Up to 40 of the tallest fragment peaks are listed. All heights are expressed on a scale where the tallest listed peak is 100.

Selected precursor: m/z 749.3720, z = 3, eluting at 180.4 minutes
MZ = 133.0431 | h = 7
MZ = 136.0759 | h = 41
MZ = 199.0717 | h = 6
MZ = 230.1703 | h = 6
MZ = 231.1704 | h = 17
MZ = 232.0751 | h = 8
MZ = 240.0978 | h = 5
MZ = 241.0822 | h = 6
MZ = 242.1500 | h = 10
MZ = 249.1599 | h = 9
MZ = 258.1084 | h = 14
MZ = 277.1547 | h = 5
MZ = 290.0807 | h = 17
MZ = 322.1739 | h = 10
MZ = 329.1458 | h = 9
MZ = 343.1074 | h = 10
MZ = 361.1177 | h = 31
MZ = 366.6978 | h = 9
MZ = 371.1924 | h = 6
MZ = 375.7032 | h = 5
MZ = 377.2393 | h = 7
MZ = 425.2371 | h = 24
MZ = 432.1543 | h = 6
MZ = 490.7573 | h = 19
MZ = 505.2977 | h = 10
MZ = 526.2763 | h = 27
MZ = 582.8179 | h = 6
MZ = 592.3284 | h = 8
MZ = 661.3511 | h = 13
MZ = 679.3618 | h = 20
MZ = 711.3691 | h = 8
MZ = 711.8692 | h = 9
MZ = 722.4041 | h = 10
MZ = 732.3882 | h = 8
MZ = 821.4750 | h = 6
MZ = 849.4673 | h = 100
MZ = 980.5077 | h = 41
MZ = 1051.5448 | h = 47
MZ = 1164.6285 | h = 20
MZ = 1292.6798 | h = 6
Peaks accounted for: 231.1704 -> y_2; 377.2393 -> b_1; 505.2977 -> b_2; 592.3284 -> b_3; 679.3618 -> b_4; 849.4673 -> b_6; 980.5077 -> b_7; 1051.5448 -> b_8; 1164.6285 -> b_9; 1292.6798 -> b_10; 661.3511 -> b_4-H2O; 732.3882 -> b_5-H2O; 821.4750 -> a_6; 232.0751 -> int. AC(cam); 240.0978 -> int. QE-H2O; 242.1500 -> int. LQ; 249.1599 -> int. YL-CO; 258.1084 -> int. QE; 277.1547 -> int. YL; 290.0807 -> int. C(cam)E; 329.1458 -> int. QEA; 343.1074 -> int. EAC(cam)-H2O; 361.1177 -> int. EAC(cam); 371.1924 -> int. LQE; 432.1543 -> int. AC(cam)EA; 133.0431 -> imm. C(cam); 136.0759 -> imm. Y; 230.1703 -> tag ion
Leading candidate: (tmt)-FQSSAVMALQEAC(cam)EAYLV
Reliability: 0.99
Alternative assignments: -
PTMs: a TMT 6/10/11-plex tag on the N-terminus and carbamidomethylation on C13; Chemical formula: C96[13C]4H157N22[15N]O31S2; Intensity explained: 78%; Cleavages seen: 10 of 17; From protein: Histone H3.1 (H3C1, P68431); Residues: 85-102; Species: Homo sapiens; Neutral mass: 2245.094 Da

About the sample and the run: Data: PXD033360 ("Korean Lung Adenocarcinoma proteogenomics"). This sample is of Homo sapiens origin. Conditions of this sample: material: lung tissue; clinical group: never-smoker lung adenocarcinoma without EGFR or ALK alteration; extract: tryptic peptides, high-pH reversed-phase fraction, global proteome; fraction: 19. Proteins were digested with trypsin. The peptide ions were fragmented by HCD; the mass spectrometer was Q Exactive.